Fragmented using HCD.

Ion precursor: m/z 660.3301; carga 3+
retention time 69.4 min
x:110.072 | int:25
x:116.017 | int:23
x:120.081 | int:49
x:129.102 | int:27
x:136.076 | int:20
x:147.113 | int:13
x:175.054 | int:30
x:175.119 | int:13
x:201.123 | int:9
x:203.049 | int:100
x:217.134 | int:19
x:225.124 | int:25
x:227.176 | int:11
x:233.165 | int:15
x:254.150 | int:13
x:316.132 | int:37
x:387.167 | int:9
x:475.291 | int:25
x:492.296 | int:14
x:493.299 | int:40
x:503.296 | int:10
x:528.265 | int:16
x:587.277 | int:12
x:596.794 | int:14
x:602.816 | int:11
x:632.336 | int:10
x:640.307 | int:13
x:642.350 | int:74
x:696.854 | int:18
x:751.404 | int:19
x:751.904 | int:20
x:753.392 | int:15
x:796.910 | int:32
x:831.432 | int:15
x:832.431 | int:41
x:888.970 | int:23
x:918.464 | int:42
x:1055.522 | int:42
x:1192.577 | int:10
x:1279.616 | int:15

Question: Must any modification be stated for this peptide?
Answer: Yes - acetylation on the N-terminus and carbamidomethylation on C1.

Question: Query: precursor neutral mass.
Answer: M = (m/z − 1.00728) × 3 = 1977.968 Da.

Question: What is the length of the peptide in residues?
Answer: Number of residues: 18.

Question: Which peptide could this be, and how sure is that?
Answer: (+42.01)-C(+57.02)LASLLSHHSAQELAGSR
P(correct): 99%

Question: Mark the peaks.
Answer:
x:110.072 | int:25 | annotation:H immonium
x:116.017 | int:23 | annotation:?
x:120.081 | int:49 | annotation:?
x:129.102 | int:27 | annotation:?
x:136.076 | int:20 | annotation:?
x:147.113 | int:13 | annotation:?
x:175.054 | int:30 | annotation:a1+
x:175.119 | int:13 | annotation:y1+
x:201.123 | int:9 | annotation:int SL
x:203.049 | int:100 | annotation:b1+
x:217.134 | int:19 | annotation:?
x:225.124 | int:25 | annotation:?
x:227.176 | int:11 | annotation:int LL
x:233.165 | int:15 | annotation:?
x:254.150 | int:13 | annotation:?
x:316.132 | int:37 | annotation:b2+
x:387.167 | int:9 | annotation:b3+
x:475.291 | int:25 | annotation:?
x:492.296 | int:14 | annotation:?
x:493.299 | int:40 | annotation:?
x:503.296 | int:10 | annotation:y5+
x:528.265 | int:16 | annotation:y10++
x:587.277 | int:12 | annotation:?
x:596.794 | int:14 | annotation:y11++
x:602.816 | int:11 | annotation:?
x:632.336 | int:10 | annotation:y6+
x:640.307 | int:13 | annotation:y12++
x:642.350 | int:74 | annotation:?
x:696.854 | int:18 | annotation:y13++
x:751.404 | int:19 | annotation:?
x:751.904 | int:20 | annotation:?
x:753.392 | int:15 | annotation:y14++
x:796.910 | int:32 | annotation:y15++
x:831.432 | int:15 | annotation:y8+
x:832.431 | int:41 | annotation:y16++
x:888.970 | int:23 | annotation:y17++
x:918.464 | int:42 | annotation:y9+
x:1055.522 | int:42 | annotation:y10+
x:1192.577 | int:10 | annotation:y11+
x:1279.616 | int:15 | annotation:y12+